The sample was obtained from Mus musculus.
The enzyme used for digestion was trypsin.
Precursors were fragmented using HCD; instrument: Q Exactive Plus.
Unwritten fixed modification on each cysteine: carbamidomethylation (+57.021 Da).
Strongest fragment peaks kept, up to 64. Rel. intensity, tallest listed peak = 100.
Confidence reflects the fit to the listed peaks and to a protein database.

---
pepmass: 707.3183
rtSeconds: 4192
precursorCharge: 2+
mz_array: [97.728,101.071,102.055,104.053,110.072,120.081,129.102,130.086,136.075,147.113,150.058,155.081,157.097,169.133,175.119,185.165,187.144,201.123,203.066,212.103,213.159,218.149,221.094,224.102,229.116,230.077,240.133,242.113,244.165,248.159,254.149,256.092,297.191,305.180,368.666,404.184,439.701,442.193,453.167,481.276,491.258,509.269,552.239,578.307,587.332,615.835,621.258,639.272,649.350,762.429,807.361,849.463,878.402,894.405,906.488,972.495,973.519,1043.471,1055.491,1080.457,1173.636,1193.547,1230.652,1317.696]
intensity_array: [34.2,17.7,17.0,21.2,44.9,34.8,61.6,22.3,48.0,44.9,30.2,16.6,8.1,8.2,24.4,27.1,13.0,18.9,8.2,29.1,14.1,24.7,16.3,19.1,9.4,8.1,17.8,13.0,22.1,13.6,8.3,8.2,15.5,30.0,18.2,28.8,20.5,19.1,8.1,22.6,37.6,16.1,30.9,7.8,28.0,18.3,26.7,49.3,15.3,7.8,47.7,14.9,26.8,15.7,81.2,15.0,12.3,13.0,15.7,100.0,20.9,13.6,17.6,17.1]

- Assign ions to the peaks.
  150.058 -> y1 +M, 221.094 -> y2 +A, 453.167 -> b4, 552.239 -> b5 +V, 639.272 -> b6 +S, 368.666 -> b7^2 +P, 807.361 -> b8 +A, 404.184 -> b8^2, 878.402 -> b9 +A, 439.701 -> b9^2, 1080.457 -> b11 +SD, 1193.547 -> b12 +L, 621.258 -> b6-H2O, 240.133 -> internal PAA, 442.193 -> internal PAASD, 102.055 -> imm. E, 104.053 -> imm. M, 110.072 -> imm. H

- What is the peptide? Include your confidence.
  * HGEEVSPAASDLAM (99%)